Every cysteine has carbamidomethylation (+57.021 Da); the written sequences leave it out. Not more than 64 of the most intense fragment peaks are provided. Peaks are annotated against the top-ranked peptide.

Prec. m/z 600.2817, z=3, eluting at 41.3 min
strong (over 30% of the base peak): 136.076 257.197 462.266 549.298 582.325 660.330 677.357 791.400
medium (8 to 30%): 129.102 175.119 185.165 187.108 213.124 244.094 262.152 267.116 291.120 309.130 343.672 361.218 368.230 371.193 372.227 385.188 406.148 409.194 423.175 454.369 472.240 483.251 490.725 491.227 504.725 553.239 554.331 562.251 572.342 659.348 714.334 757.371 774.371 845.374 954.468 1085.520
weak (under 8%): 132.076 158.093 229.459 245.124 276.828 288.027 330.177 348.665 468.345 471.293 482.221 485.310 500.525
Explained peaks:
175.119	y1+
262.152	y2+
361.218	y3+
462.266	y4+
549.298	y5+
677.357	y6+
791.400	y7+
954.468	y8+
1085.520	y9+
309.130	b3+
423.175	b4+
714.334	b6+
845.374	b7+
504.725	b8++
158.093	y1-NH3+
245.124	y2-NH3+
659.348	y6-H2O+
660.330	y6-NH3+
330.177	y6-H2O++
774.371	y7-NH3+
291.120	b3-H2O+
406.148	b4-NH3+
348.665	b6-H2O++
553.239	b9-NH3++
187.108	int. VS
136.076	imm Y
Top candidate: GNHNKYMYNQSTVSR - 0.99
Modifications: none | Formula: C75H115N25O25S | Matched intensity: 61% | Cleavages seen: 11 of 14 | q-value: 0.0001 | Neutral mass: 1797.823 Da | Order not fixed by the main ion series: G1-H3, K5-Y6

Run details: Organisms in this study: Leishmania tarentolae and Trypanosoma cruzi cruzi. Proteins were cut into peptides with trypsin. Instrument | Q Exactive.